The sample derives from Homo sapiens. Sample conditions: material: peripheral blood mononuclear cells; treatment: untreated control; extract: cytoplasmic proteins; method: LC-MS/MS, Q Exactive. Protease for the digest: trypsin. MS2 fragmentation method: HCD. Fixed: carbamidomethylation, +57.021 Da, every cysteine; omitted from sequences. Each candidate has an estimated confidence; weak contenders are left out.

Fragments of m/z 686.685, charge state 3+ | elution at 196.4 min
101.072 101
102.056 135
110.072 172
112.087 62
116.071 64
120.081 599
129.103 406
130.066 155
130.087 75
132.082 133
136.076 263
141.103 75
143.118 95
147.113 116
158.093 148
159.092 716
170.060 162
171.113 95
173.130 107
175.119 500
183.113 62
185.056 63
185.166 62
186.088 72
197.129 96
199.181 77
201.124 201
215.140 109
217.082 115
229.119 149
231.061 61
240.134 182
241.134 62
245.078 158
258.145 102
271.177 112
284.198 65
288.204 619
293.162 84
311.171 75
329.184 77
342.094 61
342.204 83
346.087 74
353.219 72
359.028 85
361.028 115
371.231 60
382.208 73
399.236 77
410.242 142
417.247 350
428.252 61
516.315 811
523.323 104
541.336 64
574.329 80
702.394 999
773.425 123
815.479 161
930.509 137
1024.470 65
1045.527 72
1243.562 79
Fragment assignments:
m/z 175.119: y1
m/z 288.204: y2
m/z 417.247: y3
m/z 516.315: y4
m/z 702.394: y5
m/z 815.479: y6
m/z 930.509: y7
m/z 1045.527: y8
m/z 258.145: b2
m/z 329.184: b3
m/z 428.252: b4
m/z 541.336: b5
m/z 1243.562: b11
m/z 158.093: y1-NH3
m/z 271.177: y2-NH3
m/z 399.236: y3-H2O
m/z 240.134: b2-H2O
m/z 311.171: b3-H2O
m/z 410.242: b4-H2O
m/z 523.323: b5-H2O
m/z 102.056: a1
m/z 143.118: internal-AV-CO
m/z 171.113: internal-AV
m/z 201.124: internal-LD-CO
m/z 217.082: internal-DE-CO
m/z 229.119: internal-LD
m/z 231.061: internal-DD
m/z 245.078: internal-DE
m/z 284.198: internal-AVL
m/z 342.204: internal-LLD
m/z 346.087: internal-DDD
m/z 112.087: imm. R-NH3
m/z 159.092: imm. W
Hits: {"EKAVLLDEDDDLWVELR": 0.99}
Formula: C91H144N22O32 | Cleavages seen: 12 of 16 | From protein: Syntaxin-binding protein 2 (STXBP2, Q15833) | Position in protein: 276-292 | Residues the ladder does not order: E1-K2, L6-D9